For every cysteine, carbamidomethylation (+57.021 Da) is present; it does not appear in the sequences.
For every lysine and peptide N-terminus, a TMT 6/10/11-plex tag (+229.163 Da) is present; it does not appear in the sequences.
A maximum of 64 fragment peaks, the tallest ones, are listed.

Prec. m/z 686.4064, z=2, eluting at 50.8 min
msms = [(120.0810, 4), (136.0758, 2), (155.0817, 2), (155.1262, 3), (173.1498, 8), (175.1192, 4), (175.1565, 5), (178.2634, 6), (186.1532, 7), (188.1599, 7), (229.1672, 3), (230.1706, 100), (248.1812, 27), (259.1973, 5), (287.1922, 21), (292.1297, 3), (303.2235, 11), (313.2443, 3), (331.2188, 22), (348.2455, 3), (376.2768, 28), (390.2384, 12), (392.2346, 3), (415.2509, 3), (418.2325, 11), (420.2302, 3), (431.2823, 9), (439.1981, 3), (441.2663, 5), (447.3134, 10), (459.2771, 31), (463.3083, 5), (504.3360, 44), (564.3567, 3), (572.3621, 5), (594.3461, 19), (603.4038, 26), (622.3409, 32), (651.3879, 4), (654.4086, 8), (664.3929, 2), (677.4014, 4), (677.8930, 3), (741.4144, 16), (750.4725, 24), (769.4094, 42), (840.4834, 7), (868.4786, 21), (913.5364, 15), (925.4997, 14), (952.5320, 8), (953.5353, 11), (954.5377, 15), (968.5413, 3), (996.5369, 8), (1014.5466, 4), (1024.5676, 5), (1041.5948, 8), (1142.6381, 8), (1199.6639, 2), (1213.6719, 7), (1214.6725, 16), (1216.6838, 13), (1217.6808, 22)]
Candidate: TQYFVGAK - 99%
Mods: only the fixed ones
Elemental formula: C59[13C]8H104N12[15N]2O16
Calculated mass: 1370.7964 Da
Precursor error: +1.4 ppm
Share of listed intensity explained: 66%
Protein: Alpha-L-fucosidase (Fuca1, G3HMV7)
Protein's organism: Cricetulus griseus
Precursor neutral mass: 1370.798 Da
Order taken from the database: none
Marked peaks:
* 120.0810 = imm. F
* 136.0758 = imm. Y
* 230.1706 = tag ion
* 292.1297 = QY internal
* 303.2235 = a1
* 331.2188 = b1
* 376.2768 = y1
* 431.2823 = a2
* 439.1981 = QYF internal
* 441.2663 = b2-H2O
* 447.3134 = y2
* 459.2771 = b2
* 504.3360 = y3
* 594.3461 = a3
* 603.4038 = y4
* 622.3409 = b3
* 677.4014 = parent-H2O^2
* 677.8930 = parent-NH3^2
* 741.4144 = a4
* 750.4725 = y5
* 769.4094 = b4
* 840.4834 = a5
* 868.4786 = b5
* 913.5364 = y6
* 925.4997 = b6
* 968.5413 = a7
* 996.5369 = b7
* 1024.5676 = y7-NH3
* 1041.5948 = y7

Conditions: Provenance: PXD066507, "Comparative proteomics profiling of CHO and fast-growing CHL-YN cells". Sample organism: Cricetulus griseus. The protease used was trypsin. Mass spectrometer Orbitrap Fusion Lumos, fragmentation HCD.